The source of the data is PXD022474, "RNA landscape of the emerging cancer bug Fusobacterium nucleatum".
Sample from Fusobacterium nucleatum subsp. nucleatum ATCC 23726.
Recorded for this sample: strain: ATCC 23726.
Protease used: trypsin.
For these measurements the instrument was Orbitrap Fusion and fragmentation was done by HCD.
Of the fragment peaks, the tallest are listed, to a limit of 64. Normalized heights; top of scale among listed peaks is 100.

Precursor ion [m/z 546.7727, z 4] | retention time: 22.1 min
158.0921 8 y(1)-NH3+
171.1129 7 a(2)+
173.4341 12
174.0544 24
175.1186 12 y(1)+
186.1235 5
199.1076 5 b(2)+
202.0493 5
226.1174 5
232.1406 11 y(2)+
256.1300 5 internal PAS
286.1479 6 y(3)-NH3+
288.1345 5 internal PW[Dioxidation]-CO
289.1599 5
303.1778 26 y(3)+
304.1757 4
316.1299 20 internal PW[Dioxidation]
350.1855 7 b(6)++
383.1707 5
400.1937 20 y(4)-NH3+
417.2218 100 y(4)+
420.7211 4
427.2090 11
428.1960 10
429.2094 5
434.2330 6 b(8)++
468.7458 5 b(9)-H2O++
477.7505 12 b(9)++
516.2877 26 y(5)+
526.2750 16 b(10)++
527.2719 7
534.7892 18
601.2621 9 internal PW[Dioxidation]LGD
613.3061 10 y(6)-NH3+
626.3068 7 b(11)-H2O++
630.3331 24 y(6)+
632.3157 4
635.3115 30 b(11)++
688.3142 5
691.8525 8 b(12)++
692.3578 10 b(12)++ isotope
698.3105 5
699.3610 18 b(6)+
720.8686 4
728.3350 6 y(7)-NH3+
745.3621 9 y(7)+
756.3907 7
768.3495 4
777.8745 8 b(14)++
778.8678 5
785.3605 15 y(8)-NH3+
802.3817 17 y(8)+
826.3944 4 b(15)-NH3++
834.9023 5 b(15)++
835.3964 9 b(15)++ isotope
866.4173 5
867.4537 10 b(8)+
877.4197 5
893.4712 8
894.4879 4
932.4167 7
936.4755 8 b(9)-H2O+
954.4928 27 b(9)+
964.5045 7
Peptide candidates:
#1 TPKKEDPASPW[Dioxidation]LGDNVNAGR | probable
PTMs: dioxidation on W11 | Molecular formula: C93H146N28O33 | Calculated monoisotopic mass: 2183.0607 Da | Explained intensity: 73% | Taxon: Fusobacterium nucleatum | Neutral mass: 2183.062 Da